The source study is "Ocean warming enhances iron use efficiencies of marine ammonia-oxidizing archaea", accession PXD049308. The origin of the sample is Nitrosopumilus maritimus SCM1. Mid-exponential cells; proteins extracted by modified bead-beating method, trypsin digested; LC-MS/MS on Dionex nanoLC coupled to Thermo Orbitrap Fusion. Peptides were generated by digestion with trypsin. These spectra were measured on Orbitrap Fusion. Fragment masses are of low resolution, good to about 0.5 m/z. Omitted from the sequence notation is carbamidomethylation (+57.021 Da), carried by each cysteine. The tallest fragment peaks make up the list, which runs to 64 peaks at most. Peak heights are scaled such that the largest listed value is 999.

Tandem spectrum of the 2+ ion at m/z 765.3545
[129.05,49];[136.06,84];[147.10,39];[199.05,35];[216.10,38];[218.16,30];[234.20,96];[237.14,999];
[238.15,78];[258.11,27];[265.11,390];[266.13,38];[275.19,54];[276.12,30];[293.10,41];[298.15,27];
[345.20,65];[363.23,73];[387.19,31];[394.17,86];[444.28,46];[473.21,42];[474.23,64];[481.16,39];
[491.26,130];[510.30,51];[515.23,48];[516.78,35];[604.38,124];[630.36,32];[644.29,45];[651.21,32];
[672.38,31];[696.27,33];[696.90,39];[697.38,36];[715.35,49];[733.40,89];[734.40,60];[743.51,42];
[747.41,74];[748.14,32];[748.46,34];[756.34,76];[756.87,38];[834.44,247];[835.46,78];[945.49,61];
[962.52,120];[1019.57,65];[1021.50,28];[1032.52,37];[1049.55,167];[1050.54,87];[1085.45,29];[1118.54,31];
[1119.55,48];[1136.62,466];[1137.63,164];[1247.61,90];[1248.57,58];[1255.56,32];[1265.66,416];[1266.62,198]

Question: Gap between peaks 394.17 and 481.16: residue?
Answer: The difference is 86.99, which corresponds to serine (S), residue mass 87.03.

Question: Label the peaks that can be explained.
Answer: y(1) at 147.10, y(2) at 234.20, y(3) at 363.23, y(4) at 491.26, y(5) at 604.38, y(6) at 733.40, y(7) at 834.44, y(8) at 962.52, y(9) at 1049.55, y(10) at 1136.62, y(11) at 1265.66, b(2) at 265.11, b(3) at 394.17, b(4) at 481.16, b(6) at 696.27, y(1)-H2O at 129.05, y(2)-H2O at 216.10, y(3)-H2O at 345.20, y(4)-NH3 at 474.23, y(6)-H2O at 715.35, y(8)-NH3 at 945.49, y(9)-NH3 at 1032.52, y(10)-H2O at 1118.54, y(10)-NH3 at 1119.55, y(11)-H2O at 1247.61, b(9)-H2O at 1021.50, a(2) at 237.14, precursor-H2O++ at 756.34, Imm-Y at 136.06, y(7) 13C at 835.46, y(9) 13C at 1050.54, y(10) 13C at 1137.63, y(11) 13C at 1266.62

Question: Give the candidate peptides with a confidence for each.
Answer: TYESSQTELQESK
Certainty: 0.99

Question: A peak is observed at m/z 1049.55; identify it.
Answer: What appears at m/z 1049.55 is y(9), namely the last 9 residues (SQTELQESK), charge 1+.